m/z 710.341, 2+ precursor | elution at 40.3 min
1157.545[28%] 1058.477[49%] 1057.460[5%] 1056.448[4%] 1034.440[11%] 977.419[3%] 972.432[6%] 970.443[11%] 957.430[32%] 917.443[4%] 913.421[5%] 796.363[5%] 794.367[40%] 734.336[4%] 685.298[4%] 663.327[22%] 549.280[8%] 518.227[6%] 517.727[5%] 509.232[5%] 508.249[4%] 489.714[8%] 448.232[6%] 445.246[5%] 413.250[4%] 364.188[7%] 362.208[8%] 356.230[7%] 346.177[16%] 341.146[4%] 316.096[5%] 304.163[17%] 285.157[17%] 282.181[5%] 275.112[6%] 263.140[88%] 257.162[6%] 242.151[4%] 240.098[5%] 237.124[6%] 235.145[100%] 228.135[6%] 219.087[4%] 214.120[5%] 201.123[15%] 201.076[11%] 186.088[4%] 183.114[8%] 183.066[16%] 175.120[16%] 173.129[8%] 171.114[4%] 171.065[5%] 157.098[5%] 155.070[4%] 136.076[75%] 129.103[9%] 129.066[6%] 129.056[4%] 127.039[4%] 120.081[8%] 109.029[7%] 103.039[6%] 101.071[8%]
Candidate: VYVTYMNTC(+57.02)IR (confidence 99%)
Calculated monoisotopic mass: 1418.6686 Da; Explained intensity: 64%; Cleavages seen: 8 of 10; Measured neutral mass: 1418.667 Da
Peak identities:
1157.545[28%](y9) 1058.477[49%](y8) 1057.460[5%](?) 1056.448[4%](?) 1034.440[11%](?) 977.419[3%](?) 972.432[6%](?) 970.443[11%](?) 957.430[32%](y7) 917.443[4%](?) 913.421[5%](?) 796.363[5%](?) 794.367[40%](y6) 734.336[4%](?) 685.298[4%](?) 663.327[22%](y5) 549.280[8%](y4) 518.227[6%](?) 517.727[5%](?) 509.232[5%](?) 508.249[4%](?) 489.714[8%](?) 448.232[6%](y3) 445.246[5%](b4-18) 413.250[4%](?) 364.188[7%](internal-YVT) 362.208[8%](b3) 356.230[7%](?) 346.177[16%](internal-YVT-18) 341.146[4%](?) 316.096[5%](?) 304.163[17%](?) 285.157[17%](?) 282.181[5%](?) 275.112[6%](?) 263.140[88%](b2) 257.162[6%](?) 242.151[4%](?) 240.098[5%](?) 237.124[6%](?) 235.145[100%](a2) 228.135[6%](?) 219.087[4%](?) 214.120[5%](?) 201.123[15%](internal-VT) 201.076[11%](?) 186.088[4%](?) 183.114[8%](internal-VT-18) 183.066[16%](?) 175.120[16%](y1) 173.129[8%](internal-VT-28) 171.114[4%](?) 171.065[5%](?) 157.098[5%](?) 155.070[4%](?) 136.076[75%](immonium Y) 129.103[9%](?) 129.066[6%](?) 129.056[4%](?) 127.039[4%](?) 120.081[8%](?) 109.029[7%](?) 103.039[6%](?) 101.071[8%](?)

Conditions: The protein sample was treated with trypsin for digestion. Instrument: Q Exactive (fragmentation by HCD).